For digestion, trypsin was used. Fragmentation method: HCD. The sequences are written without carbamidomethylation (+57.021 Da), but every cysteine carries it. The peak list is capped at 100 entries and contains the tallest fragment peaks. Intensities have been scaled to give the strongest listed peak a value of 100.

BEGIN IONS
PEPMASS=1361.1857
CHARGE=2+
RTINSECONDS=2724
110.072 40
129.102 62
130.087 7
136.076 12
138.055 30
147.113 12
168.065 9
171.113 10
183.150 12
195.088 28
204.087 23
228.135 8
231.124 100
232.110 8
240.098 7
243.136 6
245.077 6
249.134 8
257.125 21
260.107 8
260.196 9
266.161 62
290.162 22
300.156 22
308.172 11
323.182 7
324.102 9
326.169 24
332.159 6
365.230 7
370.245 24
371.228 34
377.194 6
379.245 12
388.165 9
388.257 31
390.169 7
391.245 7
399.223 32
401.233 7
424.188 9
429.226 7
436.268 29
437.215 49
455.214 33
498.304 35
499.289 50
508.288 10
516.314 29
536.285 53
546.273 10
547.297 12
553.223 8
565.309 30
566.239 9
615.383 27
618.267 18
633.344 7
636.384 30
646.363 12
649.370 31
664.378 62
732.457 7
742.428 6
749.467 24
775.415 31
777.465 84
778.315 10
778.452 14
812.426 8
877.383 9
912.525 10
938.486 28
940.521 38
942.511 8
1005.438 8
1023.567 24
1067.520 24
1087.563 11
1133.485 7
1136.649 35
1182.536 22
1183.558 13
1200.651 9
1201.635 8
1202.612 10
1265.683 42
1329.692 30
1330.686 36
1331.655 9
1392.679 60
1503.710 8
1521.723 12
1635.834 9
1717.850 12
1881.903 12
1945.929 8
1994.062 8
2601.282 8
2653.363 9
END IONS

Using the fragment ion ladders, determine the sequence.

Charge 2+ and m/z 1361.1857 put the neutral mass of the precursor at 2720.357 Da.

y series from the C-terminal end, starting value H2O + H+ (19.018):
y1 147.113: +128.095 = K
y2 260.196: +113.083 = L/I
y3 388.257: +128.061 = Q
y4 516.314: +128.057 = Q
y5 615.383: +99.069 = V
y6 775.415: +160.032 = C(+57.02)
y7 938.486: +163.071 = Y
y8 1067.520: +129.034 = E
y9 1182.536: +115.016 = D
y11 1392.679: +210.143 = a gap that may be L/I + P (this step gives no order)
y12 1521.723: +129.044 = E
Whole peptide (MH+) minus the last y ion: 1199.64 = an unresolved gap

b ions: N-terminus first, starting mass one proton (1.007):
b2 266.161: +265.154 = a gap that may be H + K (this step gives no order)
b3 323.182: +57.021 = G
b4 436.268: +113.086 = L/I
b5 565.309: +129.041 = E
b6 664.378: +99.069 = V
b7 777.465: +113.087 = L/I
b8 940.521: +163.056 = Y
b9 1087.563: +147.042 = M(+15.99)
b10 1200.651: +113.088 = L/I
b11 1329.692: +129.041 = E

These singly charged ions give only part of the sequence: {265.154}GLEVLYM(ox)LE{210.143}DEYCVQQLK. Any L could be I.

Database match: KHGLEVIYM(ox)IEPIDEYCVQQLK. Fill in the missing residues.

- KH: calculated 265.154, observed 265.154
- PI: calculated 210.137, observed 210.143
Its calculated mass is 2720.355 Da, and the precursor gives 2720.357.

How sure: secure
Annotated peaks:
ion	m/z
imm(H)	110.072
y1-H2O	129.102
y1-NH3	130.087
imm(Y)	136.076
y1	147.113
internal GL	171.113
internal HG	195.088
internal VQ	228.135
internal CV-CO	232.110
internal LE	243.136
internal DE	245.077
b2-NH3	249.134
internal QQ	257.125
internal CV	260.107
y2	260.196
b2	266.161
internal GLE	300.156
internal HGL	308.172
b3	323.182
internal YC	324.102
internal PID	326.169
y3-H2O	370.245
y3-NH3	371.228
internal CVQ	388.165
y3	388.257
internal M(ox)IE	390.169
internal GLEV	399.223
internal IYM(ox)	424.188
b4	436.268
internal HGLE	437.215
internal EPID	455.214
y4-H2O	498.304
y4-NH3	499.289
y4	516.314
b5-H2O	547.297
b5	565.309
y5	615.383
a6	636.384
b6-H2O	646.363
b6	664.378
a7	749.467
y6	775.415
b7	777.465
a8	912.525
y7	938.486
b8	940.521
b9-CH4SO	1023.567
y8	1067.520
b9	1087.563
b10-CH4SO	1136.649
y9	1182.536
b10	1200.651
b11-CH4SO	1265.683
b11	1329.692
b11 M+1	1330.686
y11	1392.679
y12-H2O	1503.710
y12	1521.723
y14-CH4SO	1717.850